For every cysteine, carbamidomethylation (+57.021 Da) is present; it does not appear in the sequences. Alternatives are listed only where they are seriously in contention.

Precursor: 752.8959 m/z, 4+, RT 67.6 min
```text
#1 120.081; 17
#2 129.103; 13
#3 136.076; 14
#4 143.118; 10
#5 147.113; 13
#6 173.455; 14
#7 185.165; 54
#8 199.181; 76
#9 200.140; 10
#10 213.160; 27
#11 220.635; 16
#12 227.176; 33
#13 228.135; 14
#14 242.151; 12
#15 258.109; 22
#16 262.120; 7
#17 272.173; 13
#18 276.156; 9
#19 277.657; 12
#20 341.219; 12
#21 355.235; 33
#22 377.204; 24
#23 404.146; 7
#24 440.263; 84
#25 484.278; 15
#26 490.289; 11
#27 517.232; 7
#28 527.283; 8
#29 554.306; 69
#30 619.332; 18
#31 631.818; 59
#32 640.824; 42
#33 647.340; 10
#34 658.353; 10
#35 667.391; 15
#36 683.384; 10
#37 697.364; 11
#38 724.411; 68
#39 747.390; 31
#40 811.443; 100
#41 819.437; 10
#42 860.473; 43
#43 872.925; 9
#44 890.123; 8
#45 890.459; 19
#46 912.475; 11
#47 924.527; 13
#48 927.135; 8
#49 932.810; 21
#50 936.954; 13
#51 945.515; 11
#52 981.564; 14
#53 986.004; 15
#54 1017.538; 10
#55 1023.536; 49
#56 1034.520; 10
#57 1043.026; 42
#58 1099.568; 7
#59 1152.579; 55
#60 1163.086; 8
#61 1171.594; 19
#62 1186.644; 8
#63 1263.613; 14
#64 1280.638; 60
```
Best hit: VLQGERPMAADDKLLGEFNLSGINPAPR, firm, 99%
Molecular formula: C131H214N38O41S; Error: -0.1 ppm; Cleavages seen: 14 of 27; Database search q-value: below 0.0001; Precursor neutral mass: 3007.554 Da; Residues the ladder does not order: V1-L2, G4-E5, P7-L15, G16-E17, P25-A26, P27-R28
Assignments:
  120.081 Imm-F
  185.165 a2
  199.181 int(LL-CO)
  200.140 int(NL-CO)
  213.160 b2
  220.635 y4++
  227.176 int(LL)
  228.135 int(NL)
  242.151 int(LQ)
  258.109 int(AAD)
  262.120 int(FN)
  272.173 y2
  277.657 y5++
  341.219 b3
  440.263 y4
  527.283 b5
  554.306 y5
  667.391 y6
  683.384 b6
  724.411 y7
  811.443 y8
  819.437 b15++
  890.123 y25+++
  890.459 y25+++ 13C
  912.475 b17++
  924.527 y9
  932.810 y26+++
  986.004 b18++
  1034.520 b19-NH3++
  1043.026 b19++
  1099.568 b20++
  1163.086 b22-NH3++
  1171.594 b22++

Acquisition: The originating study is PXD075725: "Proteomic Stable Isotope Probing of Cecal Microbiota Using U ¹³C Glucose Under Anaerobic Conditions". Protease for the digest: trypsin. How were the spectra acquired? On Orbitrap Fusion Lumos, using HCD.